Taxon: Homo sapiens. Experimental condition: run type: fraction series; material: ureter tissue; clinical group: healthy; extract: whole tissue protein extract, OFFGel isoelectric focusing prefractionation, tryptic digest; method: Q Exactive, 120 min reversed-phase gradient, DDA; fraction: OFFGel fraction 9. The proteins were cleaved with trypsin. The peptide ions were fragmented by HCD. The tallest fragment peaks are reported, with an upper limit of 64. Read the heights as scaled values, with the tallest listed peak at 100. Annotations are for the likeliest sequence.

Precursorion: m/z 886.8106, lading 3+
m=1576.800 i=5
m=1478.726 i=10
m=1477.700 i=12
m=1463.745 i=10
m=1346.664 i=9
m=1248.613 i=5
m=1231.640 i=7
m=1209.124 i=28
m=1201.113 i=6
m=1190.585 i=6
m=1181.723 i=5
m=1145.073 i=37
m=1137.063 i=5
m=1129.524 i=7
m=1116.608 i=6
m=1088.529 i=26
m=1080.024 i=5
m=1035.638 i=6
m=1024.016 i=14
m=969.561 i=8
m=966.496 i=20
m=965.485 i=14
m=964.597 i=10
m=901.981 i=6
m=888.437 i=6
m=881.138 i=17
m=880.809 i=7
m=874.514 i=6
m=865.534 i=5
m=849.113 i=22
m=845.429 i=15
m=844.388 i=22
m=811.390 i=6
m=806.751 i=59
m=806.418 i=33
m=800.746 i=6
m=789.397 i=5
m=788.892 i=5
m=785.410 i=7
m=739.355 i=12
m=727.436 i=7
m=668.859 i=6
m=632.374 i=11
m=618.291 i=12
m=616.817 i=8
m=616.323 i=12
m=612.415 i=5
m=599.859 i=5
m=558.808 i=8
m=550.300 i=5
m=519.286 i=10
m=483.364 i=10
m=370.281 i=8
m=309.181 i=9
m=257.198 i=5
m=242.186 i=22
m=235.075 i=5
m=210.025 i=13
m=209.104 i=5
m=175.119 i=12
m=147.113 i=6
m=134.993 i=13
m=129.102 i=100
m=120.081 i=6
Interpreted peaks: y1 (175.119), y4 (519.286), y5 (632.374), y7 (874.514), y9 (1116.608), y9++ (558.808), y10 (1231.640), y10++ (616.323), y11 (1346.664), y12 (1477.700), y12++ (739.355), y13++ (788.892), y14++ (845.429), y15++ (901.981), y16++ (966.496), y17++ (1024.016), y18++ (1088.529), y19++ (1145.073), y20++ (1209.124), y20+++ (806.418), y21+++ (849.113), b2 (242.186), b3 (370.281), b4 (483.364), b5 (612.415), b6 (727.436), b8 (969.561), b10 (1181.723), y9-NH3++ (550.300), y18-NH3++ (1080.024), p-H2O+++ (880.809), p-NH3+++ (881.138), internal-KK (257.198), y13++ isotope (789.397), y20+++ isotope (806.751)
Top candidate: IKKLEDEILVMDDQNNKLSKER (very strong, 99%)
Molecular formula: C113H196N32O39S
Theoretical neutral mass: 2657.4058 Da
Explained intensity: 60%
Protein's organism: Homo sapiens